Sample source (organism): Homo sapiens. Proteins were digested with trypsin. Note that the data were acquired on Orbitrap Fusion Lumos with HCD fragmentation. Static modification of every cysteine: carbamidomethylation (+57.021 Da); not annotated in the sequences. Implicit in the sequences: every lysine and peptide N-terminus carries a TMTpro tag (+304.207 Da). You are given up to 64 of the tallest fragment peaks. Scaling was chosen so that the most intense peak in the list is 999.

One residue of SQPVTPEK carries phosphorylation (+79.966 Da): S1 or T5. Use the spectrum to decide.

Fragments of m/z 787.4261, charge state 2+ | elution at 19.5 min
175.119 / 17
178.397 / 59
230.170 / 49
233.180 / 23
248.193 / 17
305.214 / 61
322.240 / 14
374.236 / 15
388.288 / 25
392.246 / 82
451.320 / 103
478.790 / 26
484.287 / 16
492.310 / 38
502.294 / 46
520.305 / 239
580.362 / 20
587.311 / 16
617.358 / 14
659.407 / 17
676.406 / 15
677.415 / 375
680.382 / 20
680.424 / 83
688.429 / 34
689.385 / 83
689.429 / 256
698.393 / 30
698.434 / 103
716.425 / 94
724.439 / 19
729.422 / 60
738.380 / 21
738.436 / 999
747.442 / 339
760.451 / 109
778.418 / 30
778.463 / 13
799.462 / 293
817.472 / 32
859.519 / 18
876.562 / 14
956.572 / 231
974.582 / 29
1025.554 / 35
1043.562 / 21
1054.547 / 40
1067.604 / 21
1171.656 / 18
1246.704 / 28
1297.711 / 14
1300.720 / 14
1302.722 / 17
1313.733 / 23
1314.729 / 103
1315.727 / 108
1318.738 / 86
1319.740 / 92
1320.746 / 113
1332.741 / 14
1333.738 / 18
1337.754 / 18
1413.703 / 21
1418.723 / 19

The modification is on T5: SQPVT(ph)PEK. The observation of b(1) at 392.246, b(2) at 520.305 and b(4) at 716.425 is consistent with T5 and inconsistent with S1.

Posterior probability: 0.99
Identified fragments:
738.436  precursor-98(2+)
677.415  y(3)
799.462  b(5)-98
520.305  b(2)
956.572  y(6)-98
760.451  y(4)-98
451.320  y(1)
716.425  b(4)
392.246  b(1)
305.214  intact tag
502.294  b(2)-18
1054.547  y(6)
492.310  a(2)
1025.554  b(7)-98
688.429  a(4)
778.418  precursor-18(2+)
478.790  y(6)-98(2+)
580.362  y(2)
859.519  y(5)-98
659.407  y(3)-18
617.358  b(3)